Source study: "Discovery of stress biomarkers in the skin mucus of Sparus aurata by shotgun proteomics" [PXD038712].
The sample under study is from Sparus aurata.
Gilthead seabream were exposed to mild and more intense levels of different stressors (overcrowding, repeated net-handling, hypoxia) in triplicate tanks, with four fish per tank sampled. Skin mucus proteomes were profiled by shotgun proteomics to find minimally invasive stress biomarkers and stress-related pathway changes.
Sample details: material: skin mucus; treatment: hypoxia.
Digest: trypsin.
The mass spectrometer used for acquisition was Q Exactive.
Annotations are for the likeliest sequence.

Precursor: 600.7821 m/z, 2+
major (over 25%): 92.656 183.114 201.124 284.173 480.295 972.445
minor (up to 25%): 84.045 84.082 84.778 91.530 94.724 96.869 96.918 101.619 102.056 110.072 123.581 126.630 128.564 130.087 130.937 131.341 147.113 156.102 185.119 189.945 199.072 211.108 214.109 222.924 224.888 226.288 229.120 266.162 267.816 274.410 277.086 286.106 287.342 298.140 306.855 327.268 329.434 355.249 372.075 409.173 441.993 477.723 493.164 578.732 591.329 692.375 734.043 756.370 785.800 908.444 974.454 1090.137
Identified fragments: 147.113 is y1; 284.173 is y2; 480.295 is y4; 756.370 is y6; 972.445 is y8; 229.120 is b2; 130.087 is y1-17; 266.162 is y2-18; 591.329 is y5-18; 692.375 is y6-64; 908.444 is y8-64; 477.723 is y8-18^2; 211.108 is b2-18; 298.140 is b3-18; 102.056 is a1; 201.124 is a2; 277.086 is int EM[+15.9949]; 493.164 is int SEM[+15.9949]E; 84.045 is imm. E-18; 84.082 is imm. K-17; 110.072 is imm. H
Best candidate: EVSEM[+15.9949]EPVHK
ID confidence: 0.99
Other candidates: nothing close
PTMs: oxidation on M5; Precursor error: +0.3 ppm; Share of listed intensity explained: 54%; Protein match: Plectin b (LOC115567390, A0A671WSJ2); Taxon: Sparus aurata